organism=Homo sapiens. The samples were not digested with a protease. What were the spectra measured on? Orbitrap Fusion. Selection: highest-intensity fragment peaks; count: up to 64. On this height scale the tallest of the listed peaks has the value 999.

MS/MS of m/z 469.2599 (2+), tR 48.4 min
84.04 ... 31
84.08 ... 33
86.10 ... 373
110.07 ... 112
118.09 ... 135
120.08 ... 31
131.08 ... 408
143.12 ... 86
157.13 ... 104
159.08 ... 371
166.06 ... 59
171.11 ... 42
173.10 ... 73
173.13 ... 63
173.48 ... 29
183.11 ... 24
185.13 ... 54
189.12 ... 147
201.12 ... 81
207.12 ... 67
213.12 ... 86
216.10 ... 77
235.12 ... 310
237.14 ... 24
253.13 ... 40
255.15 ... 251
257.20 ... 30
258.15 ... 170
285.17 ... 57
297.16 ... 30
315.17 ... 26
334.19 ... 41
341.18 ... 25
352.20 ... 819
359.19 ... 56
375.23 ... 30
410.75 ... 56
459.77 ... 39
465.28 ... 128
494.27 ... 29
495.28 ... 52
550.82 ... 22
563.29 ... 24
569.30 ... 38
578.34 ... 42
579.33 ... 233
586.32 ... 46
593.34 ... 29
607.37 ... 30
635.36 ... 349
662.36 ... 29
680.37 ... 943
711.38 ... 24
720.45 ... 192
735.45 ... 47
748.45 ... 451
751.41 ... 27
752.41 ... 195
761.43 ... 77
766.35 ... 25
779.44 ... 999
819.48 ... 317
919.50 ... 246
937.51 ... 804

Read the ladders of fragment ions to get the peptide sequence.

Precursor record: m/z 469.2599 | charge 2+ | neutral mass 936.505 Da.

From a start of water plus a proton (19.018), the y ions read from the C-terminal end:
y1 118.09: +99.07 = V
y2 255.15: +137.06 = H
y3 352.20: +97.05 = P
y4 465.28: +113.08 = L/I
y5 579.33: +114.05 = N
y6 680.37: +101.04 = T
y7 779.44: +99.07 = V
Gap between the last y ion and the whole peptide (MH+): 158.07 = possibly A + S, or G + T (order not shown)

Stepping through the b ions from the N-terminus, beginning from a proton (1.007):
b2 159.08: +158.07 = possibly A + S, or G + T (order not shown)
b3 258.15: +99.07 = V
b4 359.19: +101.04 = T
b6 586.32: +227.13 = possibly A + R, or L/I + N, or Q + V (order not shown)
What is left from the last b ion to MH+ less water: 333.18 = a gap, left open

Partial sequence: (158.07 Da)VTNLPHV. I and L are not distinguished.

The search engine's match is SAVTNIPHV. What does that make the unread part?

Gap 158.07 -> SA (158.069)
Whole peptide: calculated 936.503 Da, measured 936.505.

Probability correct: 0.99
What each peak is: y7 779.44, y6 680.37, y3 352.20, prec 937.51, a2 131.08, immonium L/I 86.10, b2 159.08, internal-PH 235.12, y2 255.15, y5 579.33, b3 258.15, y1 118.09, y4 465.28, immonium H 110.07, internal-AV-28 143.12, internal-VT 201.12, internal-TN 216.10, y7-18 761.43, internal-PH-28 207.12, internal-VT-28 173.13, b4 359.19, b6 586.32, internal-AV 171.11, y3-18 334.19, b6-17 569.30, internal-VTN-18 297.16, y6-18 662.36, internal-VTN 315.17, b4-18 341.18, y2-18 237.14, internal-VT-18 183.11
Likely co-fragmented peptide: RQPPVGIAV/2 at m/z 468.79, with y2 189.12, b2 285.17, b5 578.34, b6 635.36, b7 748.45, b8 819.48